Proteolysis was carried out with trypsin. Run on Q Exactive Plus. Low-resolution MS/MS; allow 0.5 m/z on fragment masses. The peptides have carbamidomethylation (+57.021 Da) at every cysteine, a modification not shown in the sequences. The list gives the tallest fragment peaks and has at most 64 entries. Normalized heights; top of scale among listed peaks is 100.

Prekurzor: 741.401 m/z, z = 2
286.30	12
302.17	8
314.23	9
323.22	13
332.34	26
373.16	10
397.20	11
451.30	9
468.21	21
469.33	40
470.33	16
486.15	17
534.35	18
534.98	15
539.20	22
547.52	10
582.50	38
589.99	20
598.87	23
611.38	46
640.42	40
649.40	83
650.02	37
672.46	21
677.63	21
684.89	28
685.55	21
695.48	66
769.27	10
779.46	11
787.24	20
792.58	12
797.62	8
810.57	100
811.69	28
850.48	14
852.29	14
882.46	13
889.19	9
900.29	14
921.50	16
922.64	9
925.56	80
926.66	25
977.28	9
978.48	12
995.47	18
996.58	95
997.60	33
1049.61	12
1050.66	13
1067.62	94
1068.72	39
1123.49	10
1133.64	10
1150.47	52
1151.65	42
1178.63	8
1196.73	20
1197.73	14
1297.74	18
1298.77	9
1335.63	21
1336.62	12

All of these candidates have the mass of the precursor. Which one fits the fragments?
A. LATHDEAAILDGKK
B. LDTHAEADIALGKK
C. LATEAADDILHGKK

C

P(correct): 0.99
Explained peaks:
b3 286.30
y3-H2O 314.23
y3 332.34
b4-H2O 397.20
y4-H2O 451.30
b5-H2O 468.21
y4 469.33
y4 iso1 470.33
b5 486.15
y10^2+ 534.35
y5 582.50
y11^2+ 598.87
y12^2+ 649.40
b7 672.46
y13^2+ 684.89
y6 695.48
b8 787.24
y7 810.57
y7 iso1 811.69
b9-H2O 882.46
y8 925.56
y8 iso1 926.66
b10-H2O 995.47
y9 996.58
y9 iso1 997.60
y10-H2O 1049.61
y10 1067.62
y10 iso1 1068.72
b11 1150.47
b11 iso1 1151.65
y11-H2O 1178.63
y11 1196.73
y11 iso1 1197.73
y12 1297.74
y12 iso1 1298.77
b13 1335.63
b13 iso1 1336.62